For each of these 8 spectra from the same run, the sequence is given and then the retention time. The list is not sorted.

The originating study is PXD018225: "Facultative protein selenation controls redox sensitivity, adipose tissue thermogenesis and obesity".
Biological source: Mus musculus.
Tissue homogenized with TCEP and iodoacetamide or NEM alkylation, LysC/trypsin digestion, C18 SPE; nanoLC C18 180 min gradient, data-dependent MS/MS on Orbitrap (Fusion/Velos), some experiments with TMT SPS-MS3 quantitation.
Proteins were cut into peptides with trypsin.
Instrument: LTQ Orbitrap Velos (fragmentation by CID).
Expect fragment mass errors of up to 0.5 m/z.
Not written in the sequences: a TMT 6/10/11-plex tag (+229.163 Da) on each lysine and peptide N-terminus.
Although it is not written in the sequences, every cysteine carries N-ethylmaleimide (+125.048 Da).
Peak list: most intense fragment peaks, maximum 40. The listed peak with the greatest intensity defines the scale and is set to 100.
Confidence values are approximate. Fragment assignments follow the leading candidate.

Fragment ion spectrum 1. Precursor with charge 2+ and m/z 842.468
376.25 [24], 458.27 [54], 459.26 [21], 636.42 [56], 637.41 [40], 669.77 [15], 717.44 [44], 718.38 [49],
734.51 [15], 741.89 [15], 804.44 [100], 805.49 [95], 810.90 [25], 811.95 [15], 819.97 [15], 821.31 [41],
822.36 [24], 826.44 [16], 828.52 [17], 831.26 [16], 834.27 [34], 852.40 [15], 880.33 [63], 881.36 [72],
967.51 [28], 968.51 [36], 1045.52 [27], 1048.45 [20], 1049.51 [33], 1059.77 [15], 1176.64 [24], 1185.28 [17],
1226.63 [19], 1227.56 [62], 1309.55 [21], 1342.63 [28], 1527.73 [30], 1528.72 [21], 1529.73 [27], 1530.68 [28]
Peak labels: 376.25 [y1], 636.42 [y3], 804.44 [y5], 967.51 [y6], 1226.63 [y8], 458.27 [b2], 717.44 [b4], 880.33 [b5], 1048.45 [b7], 852.40 [a5], 834.27 [p-17^2], 459.26 [b2 M+1]
First choice: IDMQYPAPYK
P(correct): 99%
Other possibilities: none
tR = 49.3 min

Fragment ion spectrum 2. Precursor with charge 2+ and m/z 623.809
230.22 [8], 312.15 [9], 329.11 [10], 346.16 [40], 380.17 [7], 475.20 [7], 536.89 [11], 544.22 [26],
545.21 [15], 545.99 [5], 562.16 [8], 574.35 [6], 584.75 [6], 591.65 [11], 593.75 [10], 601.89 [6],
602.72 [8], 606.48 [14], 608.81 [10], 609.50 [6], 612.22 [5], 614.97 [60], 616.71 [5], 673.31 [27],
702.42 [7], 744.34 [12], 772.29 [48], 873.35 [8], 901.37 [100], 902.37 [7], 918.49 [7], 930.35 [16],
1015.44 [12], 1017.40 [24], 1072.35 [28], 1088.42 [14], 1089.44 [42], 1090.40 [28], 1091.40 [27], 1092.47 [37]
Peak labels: 346.16 [y3], 475.20 [y4], 574.35 [y5], 702.42 [y6], 930.35 [y7], 545.21 [b2], 673.31 [b3], 772.29 [b4], 901.37 [b5], 1015.44 [b6], 1072.35 [b7], 329.11 [y3-17], 744.34 [a4], 873.35 [a5], 614.97 [p-18^2], 902.37 [b5 M+1]
First choice: SCQVENGR
P(correct): 99%
Other possibilities: none
tR = 13.1 min

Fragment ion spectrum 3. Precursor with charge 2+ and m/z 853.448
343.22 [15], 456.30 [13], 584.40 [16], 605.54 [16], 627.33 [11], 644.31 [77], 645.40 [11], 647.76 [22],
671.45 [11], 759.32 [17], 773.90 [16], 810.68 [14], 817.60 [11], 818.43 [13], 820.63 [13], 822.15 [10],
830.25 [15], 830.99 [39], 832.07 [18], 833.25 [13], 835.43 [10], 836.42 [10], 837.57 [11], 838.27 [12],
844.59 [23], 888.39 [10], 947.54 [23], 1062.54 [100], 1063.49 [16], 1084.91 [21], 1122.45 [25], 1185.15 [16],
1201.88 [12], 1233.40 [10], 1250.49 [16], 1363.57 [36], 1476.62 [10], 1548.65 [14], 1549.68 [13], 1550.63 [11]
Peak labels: 644.31 [y4], 759.32 [y5], 888.39 [y6], 1122.45 [y8], 1250.49 [y9], 1363.57 [y10], 343.22 [b1], 456.30 [b2], 584.40 [b3], 671.45 [b4], 818.43 [b5], 947.54 [b6], 1062.54 [b7], 627.33 [y4-17], 1233.40 [y9-17], 844.59 [p-18^2], 645.40 [y4 M+1], 1063.49 [b7 M+1]
First choice: LLQSFEDQCLR
P(correct): 99%
Other possibilities: none
tR = 86.9 min

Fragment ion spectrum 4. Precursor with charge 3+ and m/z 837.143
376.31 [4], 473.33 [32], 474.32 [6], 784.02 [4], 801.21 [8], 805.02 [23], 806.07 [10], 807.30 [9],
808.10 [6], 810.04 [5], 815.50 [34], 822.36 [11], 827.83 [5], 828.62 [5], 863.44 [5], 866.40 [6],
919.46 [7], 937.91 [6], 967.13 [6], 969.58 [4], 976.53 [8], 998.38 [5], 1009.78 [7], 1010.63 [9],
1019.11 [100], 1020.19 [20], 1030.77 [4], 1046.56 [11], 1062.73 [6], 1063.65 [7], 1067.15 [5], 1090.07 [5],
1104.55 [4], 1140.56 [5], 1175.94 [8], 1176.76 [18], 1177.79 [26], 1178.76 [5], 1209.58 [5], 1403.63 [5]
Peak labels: 376.31 [y1], 473.33 [y2], 1030.77 [y5], 1177.79 [y6], 969.58 [y11^2], 998.38 [y12^2], 1046.56 [y13^2], 1090.07 [y14^2], 863.44 [b6], 976.53 [b7], 1104.55 [b8], 1019.11 [b13^2], 474.32 [y2 M+1], 1178.76 [y6 M+1]
First choice: TSPGQYIQCFTVKPK
P(correct): 99%
Other possibilities: none
tR = 68.5 min

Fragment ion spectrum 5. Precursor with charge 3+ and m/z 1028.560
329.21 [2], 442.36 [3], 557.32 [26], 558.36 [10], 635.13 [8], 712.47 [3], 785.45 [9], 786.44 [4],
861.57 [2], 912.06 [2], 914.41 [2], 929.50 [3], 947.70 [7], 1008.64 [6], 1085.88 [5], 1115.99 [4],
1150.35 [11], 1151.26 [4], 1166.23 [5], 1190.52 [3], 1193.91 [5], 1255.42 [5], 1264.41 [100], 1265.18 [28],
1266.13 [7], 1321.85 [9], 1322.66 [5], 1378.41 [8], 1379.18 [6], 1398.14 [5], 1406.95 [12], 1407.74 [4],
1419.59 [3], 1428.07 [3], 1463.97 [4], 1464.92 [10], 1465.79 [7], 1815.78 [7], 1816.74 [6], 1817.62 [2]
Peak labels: 785.45 [y7], 914.41 [y8], 1190.52 [y10], 1419.59 [y13], 1815.78 [y16], 1115.99 [y18^2], 1166.23 [y19^2], 1264.41 [y21^2], 1321.85 [y22^2], 1378.41 [y23^2], 329.21 [b1], 442.36 [b2], 557.32 [b3], 635.13 [b8^2], 861.57 [b12^2], 912.06 [b13^2], 947.70 [b14^2], 1085.88 [b16^2], 1150.35 [b17^2], 1193.91 [b18^2], 1406.95 [b22^2], 558.36 [b3 M+1], 786.44 [y7 M+1], 1816.74 [y16 M+1]
First choice: VIDPVTGKPCAGTAYLESPLSEPR
P(correct): 99%
Other possibilities: none
tR = 86.7 min

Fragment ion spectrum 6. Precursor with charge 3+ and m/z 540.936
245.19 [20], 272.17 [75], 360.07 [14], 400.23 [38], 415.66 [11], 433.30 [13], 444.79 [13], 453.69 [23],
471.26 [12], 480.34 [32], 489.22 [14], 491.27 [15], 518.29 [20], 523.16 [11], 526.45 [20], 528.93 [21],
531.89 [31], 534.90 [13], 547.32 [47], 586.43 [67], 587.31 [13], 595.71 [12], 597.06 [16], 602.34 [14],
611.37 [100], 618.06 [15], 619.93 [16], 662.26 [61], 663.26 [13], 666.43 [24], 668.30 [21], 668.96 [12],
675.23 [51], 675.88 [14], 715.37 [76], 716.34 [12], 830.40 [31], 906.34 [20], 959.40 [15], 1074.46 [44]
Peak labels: 272.17 [y2], 400.23 [y3], 547.32 [y4], 662.26 [y5], 906.34 [y7], 453.69 [y7^2], 518.29 [y8^2], 586.43 [b3], 715.37 [b4], 830.40 [b5], 415.66 [b5^2], 959.40 [b6], 480.34 [b6^2], 1074.46 [b7], 611.37 [b8^2], 675.23 [b9^2], 444.79 [y7-18^2], 471.26 [b6-18^2], 528.93 [b7-18^2], 602.34 [b8-18^2], 666.43 [b9-18^2], 534.90 [p-18^3], 587.31 [b3 M+1], 663.26 [y5 M+1], 716.34 [b4 M+1]
First choice: WGLEDEDFQPR
P(correct): 99%
Other possibilities: none
tR = 49.6 min

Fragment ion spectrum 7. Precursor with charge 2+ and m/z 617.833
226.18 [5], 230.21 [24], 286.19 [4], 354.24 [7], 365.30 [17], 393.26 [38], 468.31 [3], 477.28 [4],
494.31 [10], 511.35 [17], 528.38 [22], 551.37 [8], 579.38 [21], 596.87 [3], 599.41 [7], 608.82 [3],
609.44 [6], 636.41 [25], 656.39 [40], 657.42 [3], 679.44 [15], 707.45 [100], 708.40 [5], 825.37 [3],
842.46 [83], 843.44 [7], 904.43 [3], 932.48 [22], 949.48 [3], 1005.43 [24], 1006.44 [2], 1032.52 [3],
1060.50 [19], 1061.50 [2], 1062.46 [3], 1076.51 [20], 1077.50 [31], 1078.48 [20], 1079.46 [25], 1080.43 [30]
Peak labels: 528.38 [y4], 599.41 [y5], 656.39 [y6], 842.46 [y7], 393.26 [b1], 579.38 [b2], 636.41 [b3], 707.45 [b4], 932.48 [b6], 1060.50 [b7], 286.19 [y2-17], 511.35 [y4-17], 825.37 [y7-17], 365.30 [a1], 551.37 [a2], 679.44 [a4], 1032.52 [a7], 608.82 [p-18^2], 657.42 [y6 M+1], 708.40 [b4 M+1], 843.44 [y7 M+1], 1061.50 [b7 M+1]
First choice: YWGAPQQR
P(correct): 99%
Other possibilities: none
tR = 20.9 min

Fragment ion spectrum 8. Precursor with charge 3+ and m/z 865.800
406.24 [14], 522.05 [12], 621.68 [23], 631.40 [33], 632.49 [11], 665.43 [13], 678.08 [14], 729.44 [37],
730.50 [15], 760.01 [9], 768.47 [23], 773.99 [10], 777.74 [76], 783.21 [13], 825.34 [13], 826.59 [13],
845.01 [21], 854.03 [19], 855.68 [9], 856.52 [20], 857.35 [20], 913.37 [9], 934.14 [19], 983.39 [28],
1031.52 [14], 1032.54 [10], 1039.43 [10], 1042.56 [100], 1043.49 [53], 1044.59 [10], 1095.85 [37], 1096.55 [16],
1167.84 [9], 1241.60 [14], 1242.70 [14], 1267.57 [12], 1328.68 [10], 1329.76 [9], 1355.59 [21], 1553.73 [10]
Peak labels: 406.24 [y4], 729.44 [y7], 857.35 [y8], 1031.52 [y10], 1241.60 [y12], 621.68 [y12^2], 1328.68 [y13], 1553.73 [y16], 777.74 [y16^2], 983.39 [y20^2], 631.40 [b4], 856.52 [b7], 1042.56 [b8], 1267.57 [b11], 678.08 [b12^2], 783.21 [b14^2], 934.14 [b17^2], 1039.43 [b19^2], 1095.85 [b20^2], 1167.84 [b22^2], 773.99 [b14-18^2], 768.47 [y16-18^2 or b6-17], 730.50 [y7 M+1], 1043.49 [b8 M+1], 1329.76 [y13 M+1]
First choice: SQSVPGAWPGASPLSSQPLLGSSR
P(correct): 99%
Other possibilities: none
tR = 79.2 min